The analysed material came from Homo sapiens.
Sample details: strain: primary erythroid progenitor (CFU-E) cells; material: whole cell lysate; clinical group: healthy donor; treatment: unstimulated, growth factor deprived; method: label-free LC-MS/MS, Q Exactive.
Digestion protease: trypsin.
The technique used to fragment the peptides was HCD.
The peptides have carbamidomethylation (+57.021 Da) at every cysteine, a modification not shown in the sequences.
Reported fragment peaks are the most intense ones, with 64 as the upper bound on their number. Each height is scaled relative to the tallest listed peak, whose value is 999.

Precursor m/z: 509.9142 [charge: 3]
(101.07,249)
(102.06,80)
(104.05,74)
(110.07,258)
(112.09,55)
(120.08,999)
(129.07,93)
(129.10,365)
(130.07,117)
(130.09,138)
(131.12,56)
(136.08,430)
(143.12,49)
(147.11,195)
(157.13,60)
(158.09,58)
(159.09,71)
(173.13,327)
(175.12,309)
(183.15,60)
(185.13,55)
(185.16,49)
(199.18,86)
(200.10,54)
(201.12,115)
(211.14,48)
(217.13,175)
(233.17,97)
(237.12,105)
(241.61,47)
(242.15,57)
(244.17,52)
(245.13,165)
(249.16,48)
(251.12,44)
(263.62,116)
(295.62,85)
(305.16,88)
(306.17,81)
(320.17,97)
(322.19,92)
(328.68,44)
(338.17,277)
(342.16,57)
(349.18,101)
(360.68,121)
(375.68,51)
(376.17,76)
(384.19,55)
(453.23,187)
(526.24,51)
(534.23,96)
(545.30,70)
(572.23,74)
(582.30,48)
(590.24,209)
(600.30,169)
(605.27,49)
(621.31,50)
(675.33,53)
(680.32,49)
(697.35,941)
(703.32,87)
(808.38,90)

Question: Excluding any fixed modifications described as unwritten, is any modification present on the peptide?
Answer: Yes, oxidation on M5.

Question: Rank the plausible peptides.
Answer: FGHTM(ox)LQPFMFR
Match probability: 99%

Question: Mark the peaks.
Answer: immonium Q at 101.07, immonium M at 104.05, immonium H at 110.07, immonium R-NH3 at 112.09, immonium F at 120.08, y1-NH3 at 158.09, y1 at 175.12, int PF-CO at 217.13, int LQ at 242.15, int PF at 245.13, b5 2+ at 295.62, y2-NH3 at 305.16, y2 at 322.19, b3 at 342.16, y5 2+ at 349.18, int PFM at 376.17, y3 at 453.23, b5-CH4SO at 526.24, b5-H2O at 572.23, b5 at 590.24, y4 at 600.30, a6 at 675.33, y5-NH3 at 680.32, y5 at 697.35, b6 at 703.32, y6-NH3 at 808.38